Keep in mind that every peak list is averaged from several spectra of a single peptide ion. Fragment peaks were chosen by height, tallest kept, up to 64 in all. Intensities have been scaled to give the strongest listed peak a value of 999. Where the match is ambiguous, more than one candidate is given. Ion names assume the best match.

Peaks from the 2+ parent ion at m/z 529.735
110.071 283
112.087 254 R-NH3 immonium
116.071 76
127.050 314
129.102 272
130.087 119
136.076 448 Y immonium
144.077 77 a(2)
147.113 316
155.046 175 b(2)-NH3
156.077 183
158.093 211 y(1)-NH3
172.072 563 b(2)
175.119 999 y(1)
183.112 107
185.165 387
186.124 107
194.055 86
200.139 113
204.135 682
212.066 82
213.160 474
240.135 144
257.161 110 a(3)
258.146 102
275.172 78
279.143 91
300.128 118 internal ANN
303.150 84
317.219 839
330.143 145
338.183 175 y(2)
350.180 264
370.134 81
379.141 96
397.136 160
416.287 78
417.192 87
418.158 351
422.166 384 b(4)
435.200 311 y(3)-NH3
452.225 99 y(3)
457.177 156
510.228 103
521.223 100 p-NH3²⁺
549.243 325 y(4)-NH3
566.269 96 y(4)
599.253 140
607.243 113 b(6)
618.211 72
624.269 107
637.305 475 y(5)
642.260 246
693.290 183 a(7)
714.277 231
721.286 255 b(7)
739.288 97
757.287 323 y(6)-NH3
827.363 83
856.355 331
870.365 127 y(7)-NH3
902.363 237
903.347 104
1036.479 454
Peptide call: GNLDANNYR, carrying a sodium ion in place of a proton (+21.982 Da) at an undetermined site - moderate, 75%; GNIDANNYR and a sodium ion in place of a proton (+21.982 Da), position not fixed by the fragments - very low, 20%

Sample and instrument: Sample organism: Escherichia coli. MS/MS fragmentation: HCD.